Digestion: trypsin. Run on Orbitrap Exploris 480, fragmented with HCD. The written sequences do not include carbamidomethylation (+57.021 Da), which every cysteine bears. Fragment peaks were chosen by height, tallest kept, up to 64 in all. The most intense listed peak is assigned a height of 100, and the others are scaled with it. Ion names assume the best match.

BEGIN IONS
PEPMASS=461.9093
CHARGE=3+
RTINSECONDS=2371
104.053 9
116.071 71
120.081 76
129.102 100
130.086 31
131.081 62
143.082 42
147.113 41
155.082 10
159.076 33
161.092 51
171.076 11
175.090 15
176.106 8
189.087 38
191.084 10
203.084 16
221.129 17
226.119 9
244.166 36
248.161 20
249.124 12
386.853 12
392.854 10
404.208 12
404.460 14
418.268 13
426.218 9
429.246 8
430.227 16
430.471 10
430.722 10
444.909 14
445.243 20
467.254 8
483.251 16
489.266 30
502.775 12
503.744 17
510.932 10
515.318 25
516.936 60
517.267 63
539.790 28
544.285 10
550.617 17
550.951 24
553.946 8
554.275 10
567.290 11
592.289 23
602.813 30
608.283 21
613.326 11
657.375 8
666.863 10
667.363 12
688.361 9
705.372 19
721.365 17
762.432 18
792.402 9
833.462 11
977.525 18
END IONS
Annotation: 120.08 imm. F; 129.10 y1-H2O; 130.09 y1-NH3; 131.08 a2; 147.11 y1; 159.08 b2; 489.27 y10++; 517.27 b11-H2O++; 539.79 y11++; 613.33 y12++; 762.43 y7; 977.53 y10
Likeliest peptide: SAFTGSASTIKADK, high, 90%
Precursor error: +1.4 ppm
Explained intensity: 36%
Backbone bonds with an ion: 5 of 13
Neutral mass: 1382.706 Da